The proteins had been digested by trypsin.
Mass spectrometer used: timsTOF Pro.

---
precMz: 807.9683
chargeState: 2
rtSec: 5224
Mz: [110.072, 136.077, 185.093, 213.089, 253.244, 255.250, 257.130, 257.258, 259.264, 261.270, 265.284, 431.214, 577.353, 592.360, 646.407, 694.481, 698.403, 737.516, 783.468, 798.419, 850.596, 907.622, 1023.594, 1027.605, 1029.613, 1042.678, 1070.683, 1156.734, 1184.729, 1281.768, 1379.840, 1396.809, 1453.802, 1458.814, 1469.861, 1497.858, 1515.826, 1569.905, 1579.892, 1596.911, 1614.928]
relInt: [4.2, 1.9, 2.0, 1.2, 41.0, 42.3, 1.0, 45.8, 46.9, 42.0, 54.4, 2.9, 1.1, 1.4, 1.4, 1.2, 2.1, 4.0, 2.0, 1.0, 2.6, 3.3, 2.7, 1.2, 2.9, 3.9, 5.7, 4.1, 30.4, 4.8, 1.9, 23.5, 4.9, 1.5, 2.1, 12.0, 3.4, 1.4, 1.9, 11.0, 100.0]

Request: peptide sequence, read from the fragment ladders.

For the precursor at m/z 807.9683 in charge state 2+, the neutral mass is 1613.922 Da.

From the N-terminus, the b series, with one proton (1.007) as its origin:
b1 737.516: +736.509 = K(+304.21) with the terminal +304.21
b2 850.596: +113.080 = L/I
b3 907.622: +57.026 = G
b4 1070.683: +163.061 = Y
b5 1184.729: +114.046 = N
b7 1396.809: +212.080 = a gap that may be D + P (this step gives no order)
b8 1497.858: +101.049 = T
Delta mass, final b ion to full peptide (MH+ minus water): 99.06 = V

Sequence with mass gaps: (tmtpro)-K(tmtpro)LGYN{212.080}TV. Leu and Ile weigh the same, so both are written L.

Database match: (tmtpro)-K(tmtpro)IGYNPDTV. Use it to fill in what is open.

Gap 212.080 -> PD (212.080)
Calculated mass 1613.927 Da; observed 1613.922 Da.

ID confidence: 99%
Peak assignments:
  431.21 y4
  737.52 b1
  850.60 b2
  907.62 b3
  1070.68 b4
  1184.73 b5
  1396.81 b7
  1497.86 b8
  1156.73 a5
  1469.86 a8
  1614.93 precursor
  136.08 immonium Y